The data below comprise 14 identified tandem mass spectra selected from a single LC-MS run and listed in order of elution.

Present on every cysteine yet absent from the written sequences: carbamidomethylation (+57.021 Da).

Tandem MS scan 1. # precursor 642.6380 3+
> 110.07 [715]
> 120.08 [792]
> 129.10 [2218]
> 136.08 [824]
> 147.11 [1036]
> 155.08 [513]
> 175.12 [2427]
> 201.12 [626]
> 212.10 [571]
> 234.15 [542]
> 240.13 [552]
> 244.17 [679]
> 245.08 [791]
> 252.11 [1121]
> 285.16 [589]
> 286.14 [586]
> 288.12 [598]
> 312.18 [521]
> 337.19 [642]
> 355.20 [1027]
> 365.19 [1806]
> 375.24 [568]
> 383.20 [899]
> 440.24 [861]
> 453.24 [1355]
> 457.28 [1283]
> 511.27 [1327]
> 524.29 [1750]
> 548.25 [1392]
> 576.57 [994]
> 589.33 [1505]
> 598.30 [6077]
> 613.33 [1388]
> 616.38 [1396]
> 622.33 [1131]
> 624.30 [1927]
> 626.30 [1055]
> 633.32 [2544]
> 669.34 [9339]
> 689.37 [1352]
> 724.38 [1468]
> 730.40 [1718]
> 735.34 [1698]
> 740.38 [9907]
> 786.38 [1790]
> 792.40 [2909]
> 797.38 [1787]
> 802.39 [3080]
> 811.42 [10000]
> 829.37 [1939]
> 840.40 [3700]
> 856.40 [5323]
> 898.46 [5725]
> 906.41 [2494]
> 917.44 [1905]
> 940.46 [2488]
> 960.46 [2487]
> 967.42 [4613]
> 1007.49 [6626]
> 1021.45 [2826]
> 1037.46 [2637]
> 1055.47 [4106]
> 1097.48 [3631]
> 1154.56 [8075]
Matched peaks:
ion	m/z
y9	811.42
y8	740.38
y7	669.34
y6	598.30
b11-H2O	1097.48
y11-H2O	1037.46
y10	940.46
y1	175.12
b6-H2O	524.29
b7	613.33
b5-H2O	453.24
y5	511.27
b4-NH3	383.20
y4	440.24
int(ED)	245.08
imm(H)	110.07
y2	312.18
What it could be:
1. QATVAAAEEDEAAASAAGHR (99%)
Calculated monoisotopic mass: 1924.8875 Da
Bond coverage: 10 of 19

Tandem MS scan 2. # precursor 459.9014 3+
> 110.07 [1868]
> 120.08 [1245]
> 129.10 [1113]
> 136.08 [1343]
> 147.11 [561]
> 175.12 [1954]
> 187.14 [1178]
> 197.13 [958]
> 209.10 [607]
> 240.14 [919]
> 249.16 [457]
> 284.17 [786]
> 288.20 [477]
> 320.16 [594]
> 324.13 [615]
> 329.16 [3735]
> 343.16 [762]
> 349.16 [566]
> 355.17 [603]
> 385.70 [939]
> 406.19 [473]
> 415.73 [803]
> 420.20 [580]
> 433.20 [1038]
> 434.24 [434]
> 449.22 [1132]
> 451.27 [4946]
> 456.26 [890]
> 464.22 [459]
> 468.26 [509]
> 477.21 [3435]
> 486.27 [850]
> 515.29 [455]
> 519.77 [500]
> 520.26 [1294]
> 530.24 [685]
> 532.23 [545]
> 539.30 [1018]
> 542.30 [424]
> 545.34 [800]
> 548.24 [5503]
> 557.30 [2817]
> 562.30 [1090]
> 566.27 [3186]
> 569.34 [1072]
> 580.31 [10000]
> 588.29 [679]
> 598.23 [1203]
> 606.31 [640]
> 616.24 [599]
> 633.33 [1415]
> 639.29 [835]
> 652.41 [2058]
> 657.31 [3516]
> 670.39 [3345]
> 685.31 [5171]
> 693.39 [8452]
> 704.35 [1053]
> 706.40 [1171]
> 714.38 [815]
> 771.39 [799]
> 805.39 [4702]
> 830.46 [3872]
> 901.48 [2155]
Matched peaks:
ion	m/z
y4	580.31
y5	693.39
b5	548.24
b6	685.31
y3	451.27
y6	830.46
a6	657.31
b4	477.21
y7	901.48
y1	175.12
imm(H)	110.07
imm(Y)	136.08
a4	449.22
y4-H2O	562.30
a2	197.13
y6 2+	415.73
b6 2+	343.16
b5-H2O	530.24
int(DHA)	324.13
int(HA)	209.10
y8 2+	519.77
y2	288.20
b8 2+	464.22
y3-NH3	434.24
What it could be:
1. [Gln->pyro-Glu]-QLDHAHLEYIR (99%)
Calculated monoisotopic mass: 1376.6837 Da
Bond coverage: 8 of 10

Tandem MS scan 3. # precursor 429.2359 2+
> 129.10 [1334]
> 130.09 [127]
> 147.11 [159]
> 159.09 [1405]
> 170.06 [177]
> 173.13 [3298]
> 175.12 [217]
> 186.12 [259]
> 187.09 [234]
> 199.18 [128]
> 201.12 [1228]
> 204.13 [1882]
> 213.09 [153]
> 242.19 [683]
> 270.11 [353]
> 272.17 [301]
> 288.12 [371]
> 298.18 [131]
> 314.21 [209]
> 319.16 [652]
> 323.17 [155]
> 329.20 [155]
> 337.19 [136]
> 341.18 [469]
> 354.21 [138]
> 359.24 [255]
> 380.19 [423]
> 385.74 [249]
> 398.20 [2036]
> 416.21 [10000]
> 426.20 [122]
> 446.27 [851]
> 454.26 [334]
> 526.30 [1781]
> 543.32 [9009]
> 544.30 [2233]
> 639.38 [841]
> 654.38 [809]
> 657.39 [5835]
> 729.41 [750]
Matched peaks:
ion	m/z
y5	543.32
y5-NH3	526.30
imm(W)	159.09
y4	446.27
y6	729.41
y5 2+	272.17
y3	359.24
y1	175.12
int(PSL)	298.18
What it could be:
1. GAWPSLAR (99%)
Calculated monoisotopic mass: 856.4555 Da
Bond coverage: 5 of 7

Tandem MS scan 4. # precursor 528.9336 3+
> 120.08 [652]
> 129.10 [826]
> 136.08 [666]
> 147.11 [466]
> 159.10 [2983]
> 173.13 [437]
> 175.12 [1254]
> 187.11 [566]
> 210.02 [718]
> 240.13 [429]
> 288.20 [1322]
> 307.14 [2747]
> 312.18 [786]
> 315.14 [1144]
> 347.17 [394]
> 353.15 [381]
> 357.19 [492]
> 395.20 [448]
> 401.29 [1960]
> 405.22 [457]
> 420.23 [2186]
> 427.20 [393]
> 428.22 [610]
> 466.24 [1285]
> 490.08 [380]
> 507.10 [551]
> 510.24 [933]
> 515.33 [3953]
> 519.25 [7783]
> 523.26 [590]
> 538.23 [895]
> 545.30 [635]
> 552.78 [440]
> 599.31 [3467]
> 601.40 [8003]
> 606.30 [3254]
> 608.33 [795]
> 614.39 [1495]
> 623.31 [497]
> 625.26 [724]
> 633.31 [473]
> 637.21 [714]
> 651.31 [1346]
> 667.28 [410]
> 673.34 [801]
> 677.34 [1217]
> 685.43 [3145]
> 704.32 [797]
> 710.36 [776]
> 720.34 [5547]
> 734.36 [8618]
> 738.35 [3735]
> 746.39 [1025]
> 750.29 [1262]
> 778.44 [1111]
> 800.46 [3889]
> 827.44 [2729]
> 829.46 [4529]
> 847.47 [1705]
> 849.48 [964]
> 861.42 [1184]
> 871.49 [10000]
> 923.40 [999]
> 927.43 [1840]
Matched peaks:
ion	m/z
y6	734.36
b8-H2O	720.34
b8	738.35
y4	606.30
y2	307.14
y3	420.23
b7	651.31
b5	466.24
y5	677.34
int(GAW)	315.14
y1-H2O	129.10
a8	710.36
int(LGAW)	428.22
b6	523.26
b7-H2O	633.31
y1	147.11
b4	395.20
a2	173.13
b3-H2O	240.13
int(SGHA)	353.15
What it could be:
1. LSGHAGQSLGAWLCK (99%)
Calculated monoisotopic mass: 1583.7878 Da
Bond coverage: 11 of 14

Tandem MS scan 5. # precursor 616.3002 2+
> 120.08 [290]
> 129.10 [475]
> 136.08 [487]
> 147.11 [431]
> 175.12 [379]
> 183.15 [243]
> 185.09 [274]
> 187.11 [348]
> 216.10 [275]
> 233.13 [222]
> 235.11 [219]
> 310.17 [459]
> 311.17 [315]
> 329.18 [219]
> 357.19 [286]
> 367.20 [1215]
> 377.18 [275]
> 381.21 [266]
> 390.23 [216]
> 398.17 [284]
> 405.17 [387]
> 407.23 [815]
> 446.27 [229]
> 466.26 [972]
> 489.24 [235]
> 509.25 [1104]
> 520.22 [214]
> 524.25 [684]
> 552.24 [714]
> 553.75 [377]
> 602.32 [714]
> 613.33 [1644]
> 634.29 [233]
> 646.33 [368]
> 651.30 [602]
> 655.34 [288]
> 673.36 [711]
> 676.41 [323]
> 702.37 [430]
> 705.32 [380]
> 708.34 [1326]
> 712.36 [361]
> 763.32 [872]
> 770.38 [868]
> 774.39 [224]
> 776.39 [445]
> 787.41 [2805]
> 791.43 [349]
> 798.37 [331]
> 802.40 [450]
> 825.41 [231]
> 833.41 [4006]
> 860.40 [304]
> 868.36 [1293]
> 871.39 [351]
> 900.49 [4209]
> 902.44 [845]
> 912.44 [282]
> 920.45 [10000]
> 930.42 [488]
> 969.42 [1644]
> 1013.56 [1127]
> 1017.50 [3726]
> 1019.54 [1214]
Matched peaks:
ion	m/z
y8	920.45
y7	833.41
y9	1017.50
y5	613.33
y3	367.20
y9 2+	509.25
y4	466.26
y8-H2O	902.44
int(PSGYF)	552.24
imm(Y)	136.08
y1-H2O	129.10
y2	310.17
y6	776.39
y1	147.11
a2	187.11
imm(F)	120.08
int(PS)	185.09
What it could be:
1. VDPSGYFVGYK (99%)
Calculated monoisotopic mass: 1230.5921 Da
Bond coverage: 9 of 10

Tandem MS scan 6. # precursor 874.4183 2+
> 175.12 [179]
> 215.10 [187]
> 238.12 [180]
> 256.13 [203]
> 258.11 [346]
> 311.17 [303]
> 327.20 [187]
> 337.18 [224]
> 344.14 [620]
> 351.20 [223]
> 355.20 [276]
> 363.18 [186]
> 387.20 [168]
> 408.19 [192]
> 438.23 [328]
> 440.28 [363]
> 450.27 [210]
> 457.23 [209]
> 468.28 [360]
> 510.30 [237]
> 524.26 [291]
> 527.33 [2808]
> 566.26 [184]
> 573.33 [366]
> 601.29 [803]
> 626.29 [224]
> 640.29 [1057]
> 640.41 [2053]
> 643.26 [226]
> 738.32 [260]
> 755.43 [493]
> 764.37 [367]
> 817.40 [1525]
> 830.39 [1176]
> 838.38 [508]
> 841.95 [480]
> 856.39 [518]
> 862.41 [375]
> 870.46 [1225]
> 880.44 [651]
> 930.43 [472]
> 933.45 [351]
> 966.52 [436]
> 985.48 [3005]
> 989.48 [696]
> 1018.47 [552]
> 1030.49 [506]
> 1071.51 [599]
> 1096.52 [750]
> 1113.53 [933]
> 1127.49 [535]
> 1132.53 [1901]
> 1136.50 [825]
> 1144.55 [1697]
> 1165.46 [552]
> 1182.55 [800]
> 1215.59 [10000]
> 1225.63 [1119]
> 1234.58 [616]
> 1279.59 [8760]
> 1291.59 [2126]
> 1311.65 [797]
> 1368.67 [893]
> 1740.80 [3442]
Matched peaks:
ion	m/z
y10	1291.59
y9	1144.55
y6	830.39
y4	601.29
b3	344.14
y8	1030.49
y3	438.23
b4	457.23
b2	215.10
What it could be:
1. DVEIM[Oxidation]NSITQYYQK (90%)
Calculated monoisotopic mass: 1746.8135 Da
Bond coverage: 8 of 13

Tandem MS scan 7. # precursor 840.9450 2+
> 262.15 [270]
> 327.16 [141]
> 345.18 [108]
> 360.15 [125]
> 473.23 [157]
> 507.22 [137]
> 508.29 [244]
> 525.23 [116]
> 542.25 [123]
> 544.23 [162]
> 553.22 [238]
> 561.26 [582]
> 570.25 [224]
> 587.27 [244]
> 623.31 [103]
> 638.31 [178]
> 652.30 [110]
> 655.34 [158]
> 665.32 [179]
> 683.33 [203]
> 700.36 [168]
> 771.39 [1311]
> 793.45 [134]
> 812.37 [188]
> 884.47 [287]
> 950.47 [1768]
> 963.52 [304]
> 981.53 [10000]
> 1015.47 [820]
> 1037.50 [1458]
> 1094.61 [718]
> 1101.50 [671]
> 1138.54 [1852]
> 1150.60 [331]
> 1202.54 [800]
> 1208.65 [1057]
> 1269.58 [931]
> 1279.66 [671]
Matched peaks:
ion	m/z
y9	981.53
y7	771.39
y11	1208.65
y10	1094.61
y5	561.26
y9-H2O	963.52
y8	884.47
y2	262.15
b6	587.27
b6-NH3	570.25
b7-NH3	683.33
b7	700.36
y5-NH3	544.23
b5	473.23
y3-NH3	360.15
What it could be:
1. LNSSANIPLPLPSDSR (90%)
Calculated monoisotopic mass: 1679.8842 Da
Bond coverage: 7 of 15

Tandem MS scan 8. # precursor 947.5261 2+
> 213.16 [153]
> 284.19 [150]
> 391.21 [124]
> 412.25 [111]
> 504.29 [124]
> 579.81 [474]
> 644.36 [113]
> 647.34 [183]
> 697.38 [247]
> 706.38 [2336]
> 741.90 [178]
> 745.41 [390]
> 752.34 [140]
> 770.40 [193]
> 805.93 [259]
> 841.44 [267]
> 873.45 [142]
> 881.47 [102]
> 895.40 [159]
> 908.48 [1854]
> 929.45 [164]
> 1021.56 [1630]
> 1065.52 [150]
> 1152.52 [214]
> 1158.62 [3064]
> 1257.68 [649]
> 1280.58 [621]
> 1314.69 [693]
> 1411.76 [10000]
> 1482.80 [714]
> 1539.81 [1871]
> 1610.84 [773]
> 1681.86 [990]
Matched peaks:
ion	m/z
y12	1411.76
y9	1158.62
y12 2+	706.38
y14	1539.81
y7	908.48
y8	1021.56
y15	1610.84
y13	1482.80
y11	1314.69
y10	1257.68
y9 2+	579.81
y6	745.41
y16 2+	841.44
y15 2+	805.93
y12-H2O 2+	697.38
y14 2+	770.40
y13 2+	741.90
b2	213.16
b3	284.19
int(PGVH)	391.21
int(PGVHL)	504.29
y5	644.36
b5	412.25
What it could be:
1. VLAAGAPGVHLYTLNLER (99%)
Calculated monoisotopic mass: 1893.0472 Da
Bond coverage: 12 of 17

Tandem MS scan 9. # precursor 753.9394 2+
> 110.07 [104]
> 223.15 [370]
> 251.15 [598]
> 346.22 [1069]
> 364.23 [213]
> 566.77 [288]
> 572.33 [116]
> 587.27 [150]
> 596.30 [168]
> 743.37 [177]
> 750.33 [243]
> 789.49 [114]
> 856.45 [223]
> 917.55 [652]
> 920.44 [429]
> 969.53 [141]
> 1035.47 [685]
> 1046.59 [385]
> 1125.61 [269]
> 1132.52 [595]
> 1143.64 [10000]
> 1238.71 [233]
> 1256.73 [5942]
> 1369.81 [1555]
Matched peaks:
ion	m/z
y9	1143.64
y10	1256.73
y11	1369.81
b3-H2O	346.22
y7	917.55
b2	251.15
y8	1046.59
a2	223.15
b3	364.23
int(PEQQLF)	743.37
int(PEQQL)	596.30
y9 2+	572.33
y6	789.49
imm(H)	110.07
What it could be:
1. HLLPEQQLFILR (99%)
Calculated monoisotopic mass: 1505.8718 Da
Bond coverage: 6 of 11

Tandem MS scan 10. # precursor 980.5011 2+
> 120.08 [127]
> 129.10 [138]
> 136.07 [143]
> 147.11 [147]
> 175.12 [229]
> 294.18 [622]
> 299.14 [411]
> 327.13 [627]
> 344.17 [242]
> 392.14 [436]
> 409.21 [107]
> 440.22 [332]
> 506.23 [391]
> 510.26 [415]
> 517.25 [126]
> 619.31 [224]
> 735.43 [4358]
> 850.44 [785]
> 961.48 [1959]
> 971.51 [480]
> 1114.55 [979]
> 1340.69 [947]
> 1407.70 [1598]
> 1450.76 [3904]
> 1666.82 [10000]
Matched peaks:
ion	m/z
b14	1666.82
b12	1450.76
y12	1407.70
b2	327.13
y2	294.18
p-H2O 2+	971.51
y4	510.26
a2	299.14
b3	440.22
y1	147.11
imm(Y)	136.07
y1-H2O	129.10
imm(F)	120.08
y9-H2O 2+	517.25
y3	409.21
What it could be:
1. YYLLSIRPELSDTDFK (90%)
Calculated monoisotopic mass: 1958.9989 Da
Bond coverage: 7 of 15

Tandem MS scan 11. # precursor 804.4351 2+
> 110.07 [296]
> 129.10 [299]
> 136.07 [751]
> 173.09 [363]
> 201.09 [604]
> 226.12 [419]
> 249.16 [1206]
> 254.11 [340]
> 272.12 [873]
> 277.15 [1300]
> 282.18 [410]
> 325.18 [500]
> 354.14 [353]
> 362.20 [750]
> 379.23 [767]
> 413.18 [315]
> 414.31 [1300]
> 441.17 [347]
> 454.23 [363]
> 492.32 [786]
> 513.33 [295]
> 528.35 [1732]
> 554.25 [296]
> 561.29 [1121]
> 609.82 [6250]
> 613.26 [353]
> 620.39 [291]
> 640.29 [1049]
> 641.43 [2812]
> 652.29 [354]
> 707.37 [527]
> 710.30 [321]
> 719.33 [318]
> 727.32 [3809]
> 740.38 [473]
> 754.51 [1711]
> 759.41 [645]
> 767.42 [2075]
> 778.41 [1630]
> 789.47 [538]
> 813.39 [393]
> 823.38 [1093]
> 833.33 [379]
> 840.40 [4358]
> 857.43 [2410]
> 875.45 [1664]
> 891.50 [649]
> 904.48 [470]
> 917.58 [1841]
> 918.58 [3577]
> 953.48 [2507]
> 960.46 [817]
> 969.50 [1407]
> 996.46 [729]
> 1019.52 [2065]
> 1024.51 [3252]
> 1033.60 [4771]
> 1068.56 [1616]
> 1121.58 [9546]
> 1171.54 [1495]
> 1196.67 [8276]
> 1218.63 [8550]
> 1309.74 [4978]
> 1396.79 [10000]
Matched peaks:
ion	m/z
y11	1121.58
y12	1218.63
y12 2+	609.82
y8	840.40
y7	727.32
y9	953.48
b2	277.15
a2	249.16
y11 2+	561.29
y8-NH3	823.38
y6	640.29
int(PPAII)	492.32
int(LPPA)	379.23
imm(Y)	136.07
y4	362.20
int(PAI)	282.18
y7-NH3	710.30
y1-H2O	129.10
What it could be:
1. LYLPPAIISYDAGSK (99%)
Calculated monoisotopic mass: 1606.8607 Da
Bond coverage: 8 of 14

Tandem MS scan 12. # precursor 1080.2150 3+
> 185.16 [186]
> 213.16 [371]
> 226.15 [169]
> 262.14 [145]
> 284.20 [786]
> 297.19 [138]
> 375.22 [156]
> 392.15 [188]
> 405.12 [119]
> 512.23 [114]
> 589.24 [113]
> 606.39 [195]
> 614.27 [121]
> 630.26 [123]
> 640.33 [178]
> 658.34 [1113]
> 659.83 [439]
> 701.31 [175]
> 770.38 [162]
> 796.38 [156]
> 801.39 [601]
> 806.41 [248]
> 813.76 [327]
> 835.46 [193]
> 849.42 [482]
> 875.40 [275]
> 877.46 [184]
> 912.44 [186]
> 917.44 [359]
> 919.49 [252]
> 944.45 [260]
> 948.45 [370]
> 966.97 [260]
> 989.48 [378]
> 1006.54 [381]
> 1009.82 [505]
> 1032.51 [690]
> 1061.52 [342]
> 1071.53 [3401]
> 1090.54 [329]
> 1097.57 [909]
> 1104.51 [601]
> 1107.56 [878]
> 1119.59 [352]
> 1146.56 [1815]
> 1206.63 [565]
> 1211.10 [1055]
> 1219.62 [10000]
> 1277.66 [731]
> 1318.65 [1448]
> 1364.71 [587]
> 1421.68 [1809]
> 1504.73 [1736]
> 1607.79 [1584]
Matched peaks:
ion	m/z
y22 2+	1219.62
y19 2+	1071.53
y26 2+	1421.68
y13	1504.73
y11	1318.65
y6	658.34
y22-NH3 2+	1211.10
b11	1097.57
b3	284.20
b8	801.39
y11 2+	659.83
b2	213.16
y9	1090.54
int(PKAPLV)	606.39
a2	185.16
y6-H2O	640.33
int(PK)	226.15
y3	375.22
y2	262.14
int(PKA)	297.19
int(SSDD)	405.12
int(PGELD)	512.23
What it could be:
1. VIAISSDDPKAPLVNDVADVEREFPGELDK (90%)
Calculated monoisotopic mass: 3237.6405 Da
Bond coverage: 11 of 29

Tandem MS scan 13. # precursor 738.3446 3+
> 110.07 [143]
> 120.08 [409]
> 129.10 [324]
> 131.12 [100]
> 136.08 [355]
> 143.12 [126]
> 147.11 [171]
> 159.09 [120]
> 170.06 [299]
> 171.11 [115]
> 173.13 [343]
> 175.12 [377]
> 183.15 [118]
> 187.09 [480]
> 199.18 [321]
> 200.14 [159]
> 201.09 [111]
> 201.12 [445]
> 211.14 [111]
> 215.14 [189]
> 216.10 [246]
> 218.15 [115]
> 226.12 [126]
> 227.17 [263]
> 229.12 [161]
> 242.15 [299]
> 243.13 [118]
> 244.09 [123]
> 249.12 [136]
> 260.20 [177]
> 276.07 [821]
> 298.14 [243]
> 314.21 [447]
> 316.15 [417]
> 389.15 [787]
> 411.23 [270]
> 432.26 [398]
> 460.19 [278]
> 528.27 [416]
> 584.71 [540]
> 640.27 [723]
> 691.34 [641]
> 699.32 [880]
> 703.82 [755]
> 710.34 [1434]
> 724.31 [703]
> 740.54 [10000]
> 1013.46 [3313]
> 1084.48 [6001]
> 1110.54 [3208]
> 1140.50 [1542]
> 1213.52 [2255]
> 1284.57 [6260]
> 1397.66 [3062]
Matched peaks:
ion	m/z
y11	1284.57
y9	1084.48
y8	1013.46
y12	1397.66
y10	1213.52
y5	710.34
y12 2+	699.32
b2	276.07
b3	389.15
int(SII)	314.21
int(SI)	201.12
y3	432.26
imm(Y)	136.08
int(SI-CO)	173.13
y1-H2O	129.10
int(LL-CO)	199.18
int(LL)	227.17
y1	147.11
int(DL)	229.12
int(AE)	201.09
What it could be:
1. CDLLNSIIAEATSDYDREK (99%)
Calculated monoisotopic mass: 2212.0318 Da
Bond coverage: 10 of 18

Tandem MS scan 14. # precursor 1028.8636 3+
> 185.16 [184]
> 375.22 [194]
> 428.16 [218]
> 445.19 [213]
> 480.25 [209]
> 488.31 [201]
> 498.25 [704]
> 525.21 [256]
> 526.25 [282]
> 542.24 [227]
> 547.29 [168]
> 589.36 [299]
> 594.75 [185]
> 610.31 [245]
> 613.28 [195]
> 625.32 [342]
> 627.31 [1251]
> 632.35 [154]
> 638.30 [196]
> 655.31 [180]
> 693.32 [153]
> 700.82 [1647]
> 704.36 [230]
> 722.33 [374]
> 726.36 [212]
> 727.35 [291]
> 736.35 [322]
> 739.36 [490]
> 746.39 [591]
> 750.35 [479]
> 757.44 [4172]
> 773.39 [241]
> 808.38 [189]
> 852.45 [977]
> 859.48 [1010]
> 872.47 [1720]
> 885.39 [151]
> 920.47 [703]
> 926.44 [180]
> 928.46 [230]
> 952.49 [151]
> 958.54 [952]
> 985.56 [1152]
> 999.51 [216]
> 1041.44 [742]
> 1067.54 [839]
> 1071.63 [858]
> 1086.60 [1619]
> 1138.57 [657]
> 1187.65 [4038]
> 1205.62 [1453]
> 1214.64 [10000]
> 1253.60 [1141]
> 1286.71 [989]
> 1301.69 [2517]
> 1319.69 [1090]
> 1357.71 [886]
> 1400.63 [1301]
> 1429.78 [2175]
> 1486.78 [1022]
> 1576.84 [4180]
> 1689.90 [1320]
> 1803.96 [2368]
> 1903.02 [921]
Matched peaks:
ion	m/z
y7	757.44
y11	1187.65
y8	872.47
b12 2+	700.82
y10	1086.60
b12	1400.63
b11 2+	627.31
y9	985.56
b11	1253.60
y14	1486.78
y12	1286.71
b9	1067.54
b5-H2O	498.25
b8	920.47
b10	1138.57
b13 2+	750.35
y5	589.36
b7	773.39
y4	488.31
y3	375.22
a2	185.16
What it could be:
1. LVSSEKEFFADM[Oxidation]VVEAVTTLDPATLDLK (99%)
Calculated monoisotopic mass: 3083.5624 Da
Bond coverage: 17 of 27

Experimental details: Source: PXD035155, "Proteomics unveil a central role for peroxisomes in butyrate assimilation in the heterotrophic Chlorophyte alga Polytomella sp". Species of origin: Polytomella sp. SAG 198.80. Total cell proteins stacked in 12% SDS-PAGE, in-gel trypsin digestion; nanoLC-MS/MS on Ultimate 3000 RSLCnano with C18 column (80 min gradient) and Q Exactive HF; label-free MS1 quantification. Sample details: strain: SAG 198.80; material: cells; medium: HAP medium with acetate (1 gC/L); time: exponential growth phase. The protein sample was treated with trypsin for digestion. Instrument used: Q Exactive HF.